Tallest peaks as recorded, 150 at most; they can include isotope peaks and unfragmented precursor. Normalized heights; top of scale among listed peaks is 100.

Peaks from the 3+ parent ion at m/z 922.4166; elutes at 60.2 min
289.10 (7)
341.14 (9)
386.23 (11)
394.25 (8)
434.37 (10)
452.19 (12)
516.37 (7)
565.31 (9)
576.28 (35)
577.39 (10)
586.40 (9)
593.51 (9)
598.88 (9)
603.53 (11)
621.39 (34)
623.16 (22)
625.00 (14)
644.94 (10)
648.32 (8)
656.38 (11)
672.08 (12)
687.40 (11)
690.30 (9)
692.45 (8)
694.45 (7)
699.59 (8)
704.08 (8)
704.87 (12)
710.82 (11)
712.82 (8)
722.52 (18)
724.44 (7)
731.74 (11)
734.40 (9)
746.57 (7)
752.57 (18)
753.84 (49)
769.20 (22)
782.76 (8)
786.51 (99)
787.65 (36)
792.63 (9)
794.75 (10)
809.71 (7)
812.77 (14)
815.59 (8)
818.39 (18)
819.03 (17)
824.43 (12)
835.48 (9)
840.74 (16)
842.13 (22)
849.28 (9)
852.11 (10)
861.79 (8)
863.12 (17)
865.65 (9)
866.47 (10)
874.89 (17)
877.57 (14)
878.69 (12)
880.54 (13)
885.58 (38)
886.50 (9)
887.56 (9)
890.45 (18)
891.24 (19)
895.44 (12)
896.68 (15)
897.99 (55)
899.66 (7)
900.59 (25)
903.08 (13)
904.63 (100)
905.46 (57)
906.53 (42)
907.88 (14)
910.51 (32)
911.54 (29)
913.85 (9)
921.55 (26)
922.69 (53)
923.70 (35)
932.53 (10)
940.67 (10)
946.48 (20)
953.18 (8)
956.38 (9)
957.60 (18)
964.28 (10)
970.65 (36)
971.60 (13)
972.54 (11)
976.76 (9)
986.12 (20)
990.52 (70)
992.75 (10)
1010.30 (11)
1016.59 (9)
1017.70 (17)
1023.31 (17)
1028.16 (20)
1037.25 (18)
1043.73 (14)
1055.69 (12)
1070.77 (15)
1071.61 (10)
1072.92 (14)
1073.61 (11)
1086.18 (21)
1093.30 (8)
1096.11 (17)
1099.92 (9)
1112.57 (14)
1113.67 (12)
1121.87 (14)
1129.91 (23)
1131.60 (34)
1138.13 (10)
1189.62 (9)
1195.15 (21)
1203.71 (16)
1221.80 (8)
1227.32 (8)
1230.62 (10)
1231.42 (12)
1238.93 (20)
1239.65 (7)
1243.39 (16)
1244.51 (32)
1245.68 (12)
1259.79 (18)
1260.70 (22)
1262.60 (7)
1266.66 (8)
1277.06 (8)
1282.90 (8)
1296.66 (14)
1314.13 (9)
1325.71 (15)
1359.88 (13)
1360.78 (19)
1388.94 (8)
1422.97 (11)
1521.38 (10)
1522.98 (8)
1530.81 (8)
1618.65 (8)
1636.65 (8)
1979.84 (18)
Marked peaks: 576.28 (y5), 577.39 (y5 iso1), 621.39 (b5), 623.16 (y12++), 694.45 (a6), 722.52 (b6), 753.84 (y14++), 786.51 (y7), 787.65 (y7 iso1), 819.03 (b14++), 885.58 (b7), 886.50 (b7 iso1), 900.59 (y8), 904.63 (b16++), 957.60 (y9), 990.52 (b18++), 1016.59 (b8), 1112.57 (y11-NH3), 1113.67 (y11-NH3 iso1), 1131.60 (b9), 1203.71 (b22++), 1244.51 (y12), 1245.68 (y12 iso1), 1259.79 (b11), 1325.71 (y24++ or y13-H2O), 1636.65 (b14), 1979.84 (b18)
Likeliest peptide: DKYTITYMDGAYVDGN[Deamidated]GNPISEANR
How sure: 75%
Lower-ranked matches: none found
Neutral mass: 2764.228 Da

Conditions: Digested with trypsin. Fragmentation method: CID. Fragment tolerance: 0.5 m/z.